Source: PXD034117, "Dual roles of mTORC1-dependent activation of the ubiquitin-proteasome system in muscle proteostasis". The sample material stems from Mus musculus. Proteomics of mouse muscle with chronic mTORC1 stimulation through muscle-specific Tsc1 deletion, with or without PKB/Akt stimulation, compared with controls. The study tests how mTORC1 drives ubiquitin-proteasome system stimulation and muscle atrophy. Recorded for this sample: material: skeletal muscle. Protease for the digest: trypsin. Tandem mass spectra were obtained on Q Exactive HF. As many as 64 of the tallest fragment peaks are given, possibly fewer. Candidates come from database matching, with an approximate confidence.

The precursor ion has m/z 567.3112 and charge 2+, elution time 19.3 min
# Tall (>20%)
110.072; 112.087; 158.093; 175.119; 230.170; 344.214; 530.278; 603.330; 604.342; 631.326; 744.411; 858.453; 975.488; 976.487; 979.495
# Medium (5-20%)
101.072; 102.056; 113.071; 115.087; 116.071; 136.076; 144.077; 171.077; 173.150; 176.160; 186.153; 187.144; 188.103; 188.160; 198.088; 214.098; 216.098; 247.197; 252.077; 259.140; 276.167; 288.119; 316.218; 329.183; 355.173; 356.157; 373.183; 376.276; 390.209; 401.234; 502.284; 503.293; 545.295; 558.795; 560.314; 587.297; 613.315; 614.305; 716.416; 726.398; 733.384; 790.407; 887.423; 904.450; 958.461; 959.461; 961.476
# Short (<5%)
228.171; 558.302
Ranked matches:
1. (tmt)-NGETINTR: 0.99
Molecular formula: C43[13C]4H81N14[15N]O17
Theoretical neutral mass: 1132.6039 Da
Bonds covered: 7 of 7
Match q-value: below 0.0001
Measured neutral mass: 1132.608 Da
Annotated peaks: y1 at 175.119, y2 at 276.167, y3 at 390.209, y4 at 503.293, y5 at 604.342, y6 at 733.384, y7 at 790.407, b1 at 344.214, b2 at 401.234, b3 at 530.278, b4 at 631.326, b5 at 744.411, b6 at 858.453, y1-NH3 at 158.093, y2-NH3 at 259.140, y3-NH3 at 373.183, b4-H2O at 613.315, b4-NH3 at 614.305, b5-H2O at 726.398, a1 at 316.218, a3 at 502.284, a4 at 603.330, a5 at 716.416, p-H2O++ at 558.302, p-NH3++ at 558.795, internal NT-CO at 188.103, internal NT-H2O at 198.088, internal NT at 216.098, internal GET at 288.119, internal TIN at 329.183, Imm-E at 102.056, Imm-R-NH3 at 112.087, tag ion at 230.170